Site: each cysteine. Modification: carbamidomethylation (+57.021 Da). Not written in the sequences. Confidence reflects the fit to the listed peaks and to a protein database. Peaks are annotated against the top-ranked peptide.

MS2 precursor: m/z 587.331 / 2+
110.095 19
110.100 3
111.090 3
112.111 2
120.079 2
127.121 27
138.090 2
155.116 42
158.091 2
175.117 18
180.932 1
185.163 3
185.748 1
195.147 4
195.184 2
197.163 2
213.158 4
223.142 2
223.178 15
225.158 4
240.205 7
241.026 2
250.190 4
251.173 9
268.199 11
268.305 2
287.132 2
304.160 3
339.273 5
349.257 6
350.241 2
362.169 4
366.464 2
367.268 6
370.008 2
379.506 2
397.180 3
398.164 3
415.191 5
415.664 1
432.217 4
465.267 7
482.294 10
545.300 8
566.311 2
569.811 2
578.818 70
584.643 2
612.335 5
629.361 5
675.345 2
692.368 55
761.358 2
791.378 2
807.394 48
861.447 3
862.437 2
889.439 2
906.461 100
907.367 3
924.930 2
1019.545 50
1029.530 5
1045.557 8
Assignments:
y1 +R	175.12
y2 +E	304.16
y3 +Q	432.22
y4 +I	545.30
y5 +F	692.37
y6 +D	807.39
y7 +V	906.46
y8 +L	1019.55
b1 +(+26.02)-K	155.12
b2 +L	268.20
b3 +V	367.27
b4 +D	482.29
b5 +F	629.36
y1-NH3	158.09
y2-NH3	287.13
y3-NH3	415.19
y5-NH3	675.35
y7-NH3	889.44
b2-H2O	250.19
b2-NH3	251.17
b3-H2O	349.26
b3-NH3	350.24
b4-NH3	465.27
b5-NH3	612.34
a1	127.12
a2	240.21
a3	339.27
precursor-NH3 2+	578.82
LV-CO internal	185.16
LV internal	213.16
VDF internal	362.17
immonium F	120.08
Likeliest peptide: (+26.02)-KLVDFIQER, 90%
Mods: an acetaldehyde adduct on the N-terminus; Monoisotopic mass: 1172.6554 Da; Bonds covered: 8 of 8; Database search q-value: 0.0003; Source protein: Sigma 54 modulation protein/ribosomal protein S30EA (Fjoh_1935, A5FIJ8); Position in protein: 15-23; Order taken from the database: none

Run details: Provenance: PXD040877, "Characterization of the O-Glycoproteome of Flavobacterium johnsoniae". Biological source: Flavobacterium johnsoniae UW101. Sample conditions: strain: UW101; material: soluble fraction; extract: SDS-PAGE gel bands, trypsin digest. The protease here was trypsin. Measured on Orbitrap Fusion Lumos.